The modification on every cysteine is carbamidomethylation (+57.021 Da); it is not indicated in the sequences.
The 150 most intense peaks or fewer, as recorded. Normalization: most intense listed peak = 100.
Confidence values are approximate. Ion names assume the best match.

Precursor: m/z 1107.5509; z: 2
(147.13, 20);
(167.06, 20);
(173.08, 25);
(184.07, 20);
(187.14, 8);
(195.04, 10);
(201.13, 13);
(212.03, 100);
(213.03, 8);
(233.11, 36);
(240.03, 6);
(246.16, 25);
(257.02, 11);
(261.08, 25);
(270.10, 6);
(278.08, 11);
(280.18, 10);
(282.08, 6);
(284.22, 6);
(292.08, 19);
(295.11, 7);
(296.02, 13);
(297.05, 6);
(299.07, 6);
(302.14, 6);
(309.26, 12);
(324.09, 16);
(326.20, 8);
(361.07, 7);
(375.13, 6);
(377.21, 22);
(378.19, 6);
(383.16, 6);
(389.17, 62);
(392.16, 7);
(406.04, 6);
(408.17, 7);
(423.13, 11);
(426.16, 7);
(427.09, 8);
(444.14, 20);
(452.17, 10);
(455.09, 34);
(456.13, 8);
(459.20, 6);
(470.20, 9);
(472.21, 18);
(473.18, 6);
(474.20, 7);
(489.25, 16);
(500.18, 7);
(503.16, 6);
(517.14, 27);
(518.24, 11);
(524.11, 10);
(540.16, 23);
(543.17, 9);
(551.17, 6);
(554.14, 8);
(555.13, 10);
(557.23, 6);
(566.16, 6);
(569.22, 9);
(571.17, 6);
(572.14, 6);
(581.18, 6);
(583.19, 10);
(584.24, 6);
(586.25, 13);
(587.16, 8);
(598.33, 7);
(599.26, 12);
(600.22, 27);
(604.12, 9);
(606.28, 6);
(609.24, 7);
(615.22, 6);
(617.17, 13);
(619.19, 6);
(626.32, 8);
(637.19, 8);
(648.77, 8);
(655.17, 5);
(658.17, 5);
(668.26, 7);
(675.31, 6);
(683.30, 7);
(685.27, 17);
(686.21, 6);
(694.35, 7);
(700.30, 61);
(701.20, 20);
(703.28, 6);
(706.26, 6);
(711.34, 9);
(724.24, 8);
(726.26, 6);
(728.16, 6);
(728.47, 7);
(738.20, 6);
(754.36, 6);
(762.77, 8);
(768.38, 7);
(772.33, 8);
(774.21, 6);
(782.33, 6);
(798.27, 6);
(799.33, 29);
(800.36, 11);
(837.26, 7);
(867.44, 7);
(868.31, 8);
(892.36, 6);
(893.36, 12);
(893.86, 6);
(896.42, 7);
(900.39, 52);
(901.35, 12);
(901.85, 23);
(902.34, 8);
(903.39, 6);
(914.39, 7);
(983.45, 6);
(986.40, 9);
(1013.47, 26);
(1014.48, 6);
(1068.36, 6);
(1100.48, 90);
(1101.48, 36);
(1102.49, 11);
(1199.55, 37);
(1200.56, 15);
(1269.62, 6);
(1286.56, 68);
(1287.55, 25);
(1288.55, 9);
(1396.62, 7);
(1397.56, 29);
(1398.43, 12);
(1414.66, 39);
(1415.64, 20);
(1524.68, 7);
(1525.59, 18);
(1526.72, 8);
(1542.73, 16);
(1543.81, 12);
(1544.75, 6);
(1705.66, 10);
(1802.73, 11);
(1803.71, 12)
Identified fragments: 147.13 y1 +K, 246.16 y2 +V, 377.21 y3 +M, 540.16 y4 +Y, 700.30 y5 +C, 799.33 y6 +V, 900.39 y7 +T, 1013.47 y8 +L, 1100.48 y9 +S, 1199.55 y10 +V, 600.22 y10++, 1286.56 y11 +S, 1414.66 y12 +Q, 1542.73 y13 +Q, 1705.66 y14 +Y, 1802.73 y15 +P, 901.85 y15++, 201.13 b2 +SL, 800.36 b7, 683.30 y5-NH3, 1269.62 y11-NH3, 1396.62 y12-H2O, 1524.68 y13-H2O, 184.07 b2-NH3, 280.18 b3-H2O, 655.17 b6-NH3, 173.08 a2, 270.10 a3, 772.33 a7, 1397.56 b13-H2O or y12-NH3, 378.19 y3 isotope, 701.20 y5 isotope, 901.35 y7 isotope, 1014.48 y8 isotope, 1101.48 y9 isotope, 1200.56 y10 isotope, 1287.55 y11 isotope, 1543.81 y13 isotope, 1803.71 y15 isotope
Best candidate: SLPNPYQQSVSLTVCYMVK, 99%
Formula: C98H156N24O30S2; Monoisotopic mass: 2213.0861 Da; Precursor mass error: +0.5 ppm; Matched intensity: 43%; Bonds covered: 16 of 18; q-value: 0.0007; Order not shown by the fragments: S1-L2, P3-N4

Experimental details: Proteolysis: trypsin. The peptide ions were fragmented by HCD. Fragment tolerance: 0.5 m/z.